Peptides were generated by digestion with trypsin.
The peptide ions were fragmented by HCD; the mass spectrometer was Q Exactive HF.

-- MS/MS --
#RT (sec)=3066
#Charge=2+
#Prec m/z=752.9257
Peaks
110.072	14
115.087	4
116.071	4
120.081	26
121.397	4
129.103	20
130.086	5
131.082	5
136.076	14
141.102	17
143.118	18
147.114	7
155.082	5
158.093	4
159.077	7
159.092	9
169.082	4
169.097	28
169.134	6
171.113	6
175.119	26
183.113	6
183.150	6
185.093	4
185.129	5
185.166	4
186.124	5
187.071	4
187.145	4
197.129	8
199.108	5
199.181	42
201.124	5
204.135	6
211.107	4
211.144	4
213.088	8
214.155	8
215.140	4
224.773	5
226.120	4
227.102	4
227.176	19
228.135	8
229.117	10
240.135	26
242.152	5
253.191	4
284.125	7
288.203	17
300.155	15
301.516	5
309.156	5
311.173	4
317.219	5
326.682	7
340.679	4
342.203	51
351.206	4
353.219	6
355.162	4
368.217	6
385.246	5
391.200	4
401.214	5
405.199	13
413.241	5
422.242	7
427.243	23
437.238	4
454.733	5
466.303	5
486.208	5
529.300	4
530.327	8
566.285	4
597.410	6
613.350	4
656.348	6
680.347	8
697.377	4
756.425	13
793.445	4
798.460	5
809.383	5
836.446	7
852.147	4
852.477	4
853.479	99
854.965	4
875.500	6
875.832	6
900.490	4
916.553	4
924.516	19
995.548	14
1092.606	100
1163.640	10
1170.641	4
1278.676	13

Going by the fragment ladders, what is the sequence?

The precursor appears at m/z 752.9257 with charge 2+; its neutral mass is 1503.837 Da.

y ions read from the C-terminal end; the starting point is water plus a proton (19.018):
y1 175.119: +156.101 = R
y2 288.203: +113.084 = L/I
y4 530.327: +242.124 = a mass that would fit E + L/I, or K + N
y6 756.425: +226.098 = a mass that would fit E + P
y7 853.479: +97.054 = P
y8 924.516: +71.037 = A
y9 995.548: +71.032 = A
y10 1092.606: +97.058 = P
y11 1163.640: +71.034 = A
y12 1278.676: +115.036 = D
Step from the final y ion to the whole peptide (MH+): 226.17 = maybe L/I + L/I

b-ion series, N-terminus onward, starting at 1.007 (a proton):
b2 227.176: +226.169 = maybe L/I + L/I
b3 342.203: +115.027 = D
b4 413.241: +71.038 = A

Sequence with mass gaps: (226.169 Da)DAPAAP(226.098 Da)(242.124 Da)LR. I and L are not distinguished.

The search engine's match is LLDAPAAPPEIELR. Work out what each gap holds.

- LL: calculated 226.168, observed 226.169
- PE: calculated 226.095, observed 226.098
- IE: calculated 242.127, observed 242.124
Calculated mass 1503.830 Da; observed 1503.837 Da.

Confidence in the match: confident, 99%
What each peak is: 141.10 = int(AP-CO), 158.09 = y1-NH3, 159.08 = int(DA-CO), 169.10 = int(AP), 175.12 = y1, 187.07 = int(DA), 199.11 = int(PE-CO), 199.18 = a2, 201.12 = int(LD-CO), 227.10 = int(PE), 227.18 = b2, 229.12 = int(LD), 240.14 = int(APA), 284.13 = int(DAP), 288.20 = y2, 300.16 = int(LDA), 311.17 = int(APAA), 342.20 = b3, 355.16 = int(DAPA), 385.25 = a4, 413.24 = b4, 427.24 = y7^2+, 437.24 = int(PPEI), 530.33 = y4, 566.29 = int(PPEIE), 756.43 = y6, 836.45 = y7-NH3, 853.48 = y7, 924.52 = y8, 995.55 = y9, 1092.61 = y10, 1163.64 = y11, 1278.68 = y12